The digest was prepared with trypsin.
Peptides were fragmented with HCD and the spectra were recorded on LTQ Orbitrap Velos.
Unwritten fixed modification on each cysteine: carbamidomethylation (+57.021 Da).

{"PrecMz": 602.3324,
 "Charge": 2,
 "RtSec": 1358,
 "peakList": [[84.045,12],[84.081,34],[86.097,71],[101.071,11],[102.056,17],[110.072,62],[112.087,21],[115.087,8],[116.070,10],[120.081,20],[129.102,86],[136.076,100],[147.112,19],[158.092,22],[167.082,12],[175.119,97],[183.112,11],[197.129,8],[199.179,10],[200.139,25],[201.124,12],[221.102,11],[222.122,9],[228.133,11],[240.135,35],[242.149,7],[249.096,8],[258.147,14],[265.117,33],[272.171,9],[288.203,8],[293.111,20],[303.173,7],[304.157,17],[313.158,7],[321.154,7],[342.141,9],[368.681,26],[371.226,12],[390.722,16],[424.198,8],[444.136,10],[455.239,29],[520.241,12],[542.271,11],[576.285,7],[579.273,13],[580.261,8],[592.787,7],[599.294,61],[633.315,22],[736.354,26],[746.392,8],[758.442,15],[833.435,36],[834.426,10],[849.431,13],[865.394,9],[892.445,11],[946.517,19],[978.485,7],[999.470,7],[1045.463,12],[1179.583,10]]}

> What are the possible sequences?
EKLSILSEER
Certainty: 0.99

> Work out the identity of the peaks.
y1 = 175.119; immonium L/I = 86.097; y7 = 833.435; b2-H2O = 240.135; immonium K-NH3 = 84.081; y5 = 633.315; y1-NH3 = 158.092; immonium R-NH3 = 112.087; y8 = 946.517; a1 = 102.056; y2 = 304.157; b2 = 258.147; y4 = 520.241; immonium E-H2O = 84.045; b3 = 371.226; y6 = 746.392

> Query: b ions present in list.
b2 and b3.

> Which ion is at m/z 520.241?
m/z 520.241: y4, the last 4 residues (SEER), charge 1+.

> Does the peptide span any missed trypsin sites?
The missed-cleavage count is 1, with no cut after K2.